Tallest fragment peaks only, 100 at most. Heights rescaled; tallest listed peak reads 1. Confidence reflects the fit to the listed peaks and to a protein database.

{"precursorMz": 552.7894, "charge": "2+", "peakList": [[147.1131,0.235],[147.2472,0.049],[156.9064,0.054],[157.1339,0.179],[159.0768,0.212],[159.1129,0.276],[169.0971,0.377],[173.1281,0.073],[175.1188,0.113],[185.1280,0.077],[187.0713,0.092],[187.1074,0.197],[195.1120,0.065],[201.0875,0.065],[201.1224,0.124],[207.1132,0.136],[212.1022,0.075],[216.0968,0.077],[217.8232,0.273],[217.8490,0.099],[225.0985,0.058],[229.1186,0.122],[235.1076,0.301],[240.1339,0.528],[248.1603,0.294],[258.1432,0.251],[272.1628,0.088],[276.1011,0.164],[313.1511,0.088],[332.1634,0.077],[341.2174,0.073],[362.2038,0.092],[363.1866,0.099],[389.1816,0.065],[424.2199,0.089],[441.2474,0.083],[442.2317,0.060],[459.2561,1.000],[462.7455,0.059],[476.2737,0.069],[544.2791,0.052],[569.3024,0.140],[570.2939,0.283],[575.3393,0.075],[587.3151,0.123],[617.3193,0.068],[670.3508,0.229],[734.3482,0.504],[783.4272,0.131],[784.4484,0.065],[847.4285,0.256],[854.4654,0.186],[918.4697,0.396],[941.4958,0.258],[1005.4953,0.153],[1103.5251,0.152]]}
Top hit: VSALM(+15.99)QPSQK - confident, 99%
Monoisotopic mass: 1103.5645 Da
Explained intensity: 65%
Bond coverage: 8 of 9
Observed mass: 1103.564 Da
Order taken from the database: S8-Q9
Assigned peaks:
147.1131,y1
157.1339,internal-AL-CO
159.0768,internal-SA
159.1129,a2
169.0971,b2-H2O
185.1280,internal-AL
187.1074,b2
216.0968,internal-SQ
240.1339,b3-H2O
258.1432,b3
276.1011,internal-M(+15.99)Q
313.1511,internal-QPS
332.1634,internal-ALM(+15.99)
362.2038,y3
389.1816,internal-LM(+15.99)Q
424.2199,y7(2+)
441.2474,y4-H2O
442.2317,y4-NH3
459.2561,y4
544.2791,parent-NH3(2+)
569.3024,y5-H2O
570.2939,y5-NH3
587.3151,y5
670.3508,y6-CH4SO
734.3482,y6
847.4285,y7
918.4697,y8
1005.4953,y9

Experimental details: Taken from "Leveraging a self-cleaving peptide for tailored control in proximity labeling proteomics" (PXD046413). Biological source: Homo sapiens. Recorded for this sample: material: cells; extract: streptavidin pull-down of biotinylated proteins. Digestion: trypsin. Spectrometer: Q Exactive HF. Where isotope peaks gave a fragment's charge, it was converted to its singly charged m/z.